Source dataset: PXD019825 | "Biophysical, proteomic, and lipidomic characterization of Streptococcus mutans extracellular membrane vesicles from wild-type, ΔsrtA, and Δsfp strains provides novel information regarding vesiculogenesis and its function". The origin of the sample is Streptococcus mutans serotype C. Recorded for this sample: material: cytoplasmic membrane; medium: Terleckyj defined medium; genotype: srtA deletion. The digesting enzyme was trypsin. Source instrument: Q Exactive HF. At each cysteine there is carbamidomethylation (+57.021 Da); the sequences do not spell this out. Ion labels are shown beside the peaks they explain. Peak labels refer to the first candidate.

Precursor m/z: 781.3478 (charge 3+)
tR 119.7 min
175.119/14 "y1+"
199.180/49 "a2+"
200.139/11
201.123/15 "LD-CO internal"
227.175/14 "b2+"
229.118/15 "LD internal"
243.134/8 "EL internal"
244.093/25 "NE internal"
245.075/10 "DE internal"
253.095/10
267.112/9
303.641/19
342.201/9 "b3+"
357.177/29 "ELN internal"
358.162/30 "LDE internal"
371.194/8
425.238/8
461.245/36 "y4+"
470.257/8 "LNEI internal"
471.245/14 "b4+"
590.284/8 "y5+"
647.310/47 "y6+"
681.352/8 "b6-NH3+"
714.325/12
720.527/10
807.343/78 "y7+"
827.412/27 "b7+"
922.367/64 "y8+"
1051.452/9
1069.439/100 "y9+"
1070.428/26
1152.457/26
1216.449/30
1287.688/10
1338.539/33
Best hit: LLDELNEIWM[Oxidation]FDCGEGTQR
Match probability: 0.90
Other possibilities: none
PTMs: oxidation on M10
Elemental formula: C100H152N26O35S2
Calculated monoisotopic mass: 2341.0355 Da
Mass error: -5.9 ppm
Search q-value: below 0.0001
Source protein: Ribonuclease Z (rnz, Q8DT90)
Protein's organism: Streptococcus mutans
Precursor neutral mass: 2341.022 Da
Residues whose order the peaks leave open: L5-E7, I8-M10, G16-Q18